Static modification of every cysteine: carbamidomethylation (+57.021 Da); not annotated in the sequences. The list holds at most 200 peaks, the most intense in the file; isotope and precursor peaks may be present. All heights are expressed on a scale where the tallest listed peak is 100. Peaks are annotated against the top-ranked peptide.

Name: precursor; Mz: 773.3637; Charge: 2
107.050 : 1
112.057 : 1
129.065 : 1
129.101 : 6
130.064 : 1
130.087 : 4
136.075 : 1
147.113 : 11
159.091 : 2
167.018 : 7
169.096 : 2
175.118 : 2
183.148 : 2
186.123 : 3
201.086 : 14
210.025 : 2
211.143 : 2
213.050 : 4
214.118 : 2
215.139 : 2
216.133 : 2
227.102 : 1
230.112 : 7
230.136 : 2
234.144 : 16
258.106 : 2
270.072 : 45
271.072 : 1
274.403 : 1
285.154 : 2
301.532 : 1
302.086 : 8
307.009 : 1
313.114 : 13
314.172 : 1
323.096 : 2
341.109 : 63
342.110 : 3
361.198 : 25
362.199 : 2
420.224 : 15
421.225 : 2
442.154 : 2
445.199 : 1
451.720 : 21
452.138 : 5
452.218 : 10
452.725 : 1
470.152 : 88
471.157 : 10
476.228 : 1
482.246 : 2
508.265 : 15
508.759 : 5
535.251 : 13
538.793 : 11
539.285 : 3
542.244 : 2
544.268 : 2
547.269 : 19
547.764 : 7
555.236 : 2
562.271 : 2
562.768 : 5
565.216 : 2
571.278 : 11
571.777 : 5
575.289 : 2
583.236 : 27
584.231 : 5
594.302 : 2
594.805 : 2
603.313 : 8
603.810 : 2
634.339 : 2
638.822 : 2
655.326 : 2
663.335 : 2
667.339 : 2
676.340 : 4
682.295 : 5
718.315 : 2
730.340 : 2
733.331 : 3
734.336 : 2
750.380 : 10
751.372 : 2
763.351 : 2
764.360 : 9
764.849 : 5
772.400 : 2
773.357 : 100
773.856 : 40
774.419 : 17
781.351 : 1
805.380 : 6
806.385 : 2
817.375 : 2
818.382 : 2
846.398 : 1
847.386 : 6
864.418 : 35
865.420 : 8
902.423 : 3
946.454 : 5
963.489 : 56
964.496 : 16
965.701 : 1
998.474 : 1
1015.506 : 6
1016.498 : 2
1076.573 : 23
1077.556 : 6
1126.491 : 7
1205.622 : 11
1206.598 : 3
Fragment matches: 129.065: int. GA; 129.101: y1-H2O; 130.087: y1-NH3; 147.113: y1; 159.091: imm. W; 186.123: int. VN-CO; 201.086: int. AE; 213.050: b2; 214.118: int. VN; 216.133: y2-H2O; 234.144: y2; 258.106: int. GAE; 270.072: b3; 271.072: b3 isotope; 313.114: a4; 314.172: int. AEI; 323.096: b4-H2O; 341.109: b4; 342.110: b4 isotope; 420.224: y3; 421.225: y3 isotope; 442.154: a5; 452.138: b5-H2O; 470.152: b5; 471.157: b5 isotope; 482.246: y8++; 535.251: y4; 538.793: y9++; 555.236: b11-NH3++; 583.236: b6; 594.302: y10-H2O++; 594.805: y10-H2O++ isotope; 603.313: y10++; 603.810: y10++ isotope; 638.822: y11++; 667.339: y12++; 682.295: b7; 750.380: y6; 764.360: p-H2O++; 764.849: p-NH3++; 773.357: p++; 773.856: p++ isotope; 847.386: y7-NH3; 864.418: y7; 865.420: y7 isotope; 946.454: y8-NH3; 963.489: y8; 964.496: y8 isotope; 1076.573: y9; 1126.491: b11; 1205.622: y10
Call: DN[Ammonia-loss]GAEIVNSKDWSK (moderate, 75%)

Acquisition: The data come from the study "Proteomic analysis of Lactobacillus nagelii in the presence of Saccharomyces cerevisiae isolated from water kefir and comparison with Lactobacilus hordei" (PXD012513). Label-free proteomics of water kefir lactic acid bacteria (Lactobacillus nagelii and Lactobacillus hordei) grown alone or in co-culture with Saccharomyces cerevisiae, to predict metabolic exchange between bacteria and yeast. Cultures were grown in water kefir medium for 10 h in triplicate; this dataset holds a single-culture L. hordei run. Recorded for this sample: organism: Liquorilactobacillus hordei; strain: TMW 1.1822; material: whole culture cells; treatment: none (single culture); time: 10 hour; medium: water kefir medium. Protease for the digest: trypsin. Spectra were recorded on Q Exactive HF using HCD fragmentation.